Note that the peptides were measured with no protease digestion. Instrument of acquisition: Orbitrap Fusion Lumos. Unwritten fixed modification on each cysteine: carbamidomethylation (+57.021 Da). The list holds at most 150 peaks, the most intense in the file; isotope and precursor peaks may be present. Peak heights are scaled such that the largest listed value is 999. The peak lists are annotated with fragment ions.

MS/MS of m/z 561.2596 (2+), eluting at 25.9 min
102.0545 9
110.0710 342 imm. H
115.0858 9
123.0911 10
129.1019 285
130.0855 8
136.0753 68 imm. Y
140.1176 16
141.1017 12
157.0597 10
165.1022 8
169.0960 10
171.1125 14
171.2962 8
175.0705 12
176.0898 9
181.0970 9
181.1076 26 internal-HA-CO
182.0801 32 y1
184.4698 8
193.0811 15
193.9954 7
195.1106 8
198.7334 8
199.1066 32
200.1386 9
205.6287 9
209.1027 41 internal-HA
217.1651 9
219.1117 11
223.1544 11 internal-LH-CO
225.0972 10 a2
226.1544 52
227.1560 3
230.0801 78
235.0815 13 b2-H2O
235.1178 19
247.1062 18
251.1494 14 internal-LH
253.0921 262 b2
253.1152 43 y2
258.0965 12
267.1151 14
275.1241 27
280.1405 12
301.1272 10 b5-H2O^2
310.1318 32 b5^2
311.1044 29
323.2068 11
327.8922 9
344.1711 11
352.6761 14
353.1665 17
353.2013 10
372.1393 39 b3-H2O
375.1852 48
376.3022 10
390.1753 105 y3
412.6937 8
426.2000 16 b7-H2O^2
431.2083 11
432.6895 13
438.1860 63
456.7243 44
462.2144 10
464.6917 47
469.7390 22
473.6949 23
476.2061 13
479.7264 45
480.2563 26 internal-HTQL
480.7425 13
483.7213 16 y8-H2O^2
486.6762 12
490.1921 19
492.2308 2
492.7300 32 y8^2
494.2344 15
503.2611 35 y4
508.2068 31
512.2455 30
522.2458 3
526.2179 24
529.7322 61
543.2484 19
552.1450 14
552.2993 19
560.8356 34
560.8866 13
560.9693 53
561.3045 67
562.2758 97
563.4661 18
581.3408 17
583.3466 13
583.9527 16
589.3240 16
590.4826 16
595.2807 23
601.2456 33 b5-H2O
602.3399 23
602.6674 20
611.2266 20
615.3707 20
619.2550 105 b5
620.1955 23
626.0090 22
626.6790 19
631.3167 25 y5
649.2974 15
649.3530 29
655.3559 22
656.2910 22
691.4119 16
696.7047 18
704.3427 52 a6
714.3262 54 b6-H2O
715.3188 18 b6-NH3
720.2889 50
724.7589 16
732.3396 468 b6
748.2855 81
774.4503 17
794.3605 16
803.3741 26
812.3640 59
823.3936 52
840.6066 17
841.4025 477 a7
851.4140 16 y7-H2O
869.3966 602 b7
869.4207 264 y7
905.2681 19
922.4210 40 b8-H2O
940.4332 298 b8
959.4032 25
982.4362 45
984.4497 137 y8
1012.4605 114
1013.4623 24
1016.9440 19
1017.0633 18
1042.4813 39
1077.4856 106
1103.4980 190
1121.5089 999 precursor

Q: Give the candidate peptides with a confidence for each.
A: HDHTQLHAY
Assignment confidence: 0.99
Likely co-fragmented peptide: YM[Oxidation]YHHPTSA (2+), giving 311.1044: b2; 375.1852: y4; 512.2455: y5; 611.2266: b4; 649.2974: y6; 748.2855: b5; 812.3640: y7; 959.4032: y8